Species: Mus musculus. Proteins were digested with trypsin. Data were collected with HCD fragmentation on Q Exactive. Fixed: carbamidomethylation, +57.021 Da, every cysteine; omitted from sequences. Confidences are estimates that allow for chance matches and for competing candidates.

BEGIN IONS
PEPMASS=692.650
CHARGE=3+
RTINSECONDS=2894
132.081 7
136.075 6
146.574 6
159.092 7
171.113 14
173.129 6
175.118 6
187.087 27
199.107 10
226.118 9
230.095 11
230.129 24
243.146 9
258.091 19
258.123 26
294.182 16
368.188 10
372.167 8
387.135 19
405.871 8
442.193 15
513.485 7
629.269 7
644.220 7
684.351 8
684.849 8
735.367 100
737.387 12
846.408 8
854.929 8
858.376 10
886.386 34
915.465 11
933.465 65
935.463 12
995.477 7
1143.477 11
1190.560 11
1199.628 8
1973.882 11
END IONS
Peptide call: AWNKPCEPCPTPGTADFK [0.90]
Modified residues: only the fixed ones
Theoretical neutral mass: 2074.9241 Da
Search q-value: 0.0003
Taxon: Mus musculus
Residues whose order the peaks leave open: A1-W2, K4-E7, P8-C9, P10-T11, P12-D16, F17-K18
Assigned peaks: 159.092: immonium W; 171.113: PT-CO internal; 199.107: PT internal; 230.095: PC-CO internal; 230.129: a2+; 243.146: NK internal; 258.091: PC internal; 258.123: b2+; 294.182: y2+; 368.188: y7++; 372.167: b3+; 387.135: PCE internal; 442.193: PGTAD internal; 644.220: PCEPC internal; 735.367: y7+; 886.386: b7+; 915.465: y9-H2O+; 933.465: y9+; 1143.477: b9+; 1190.560: y11+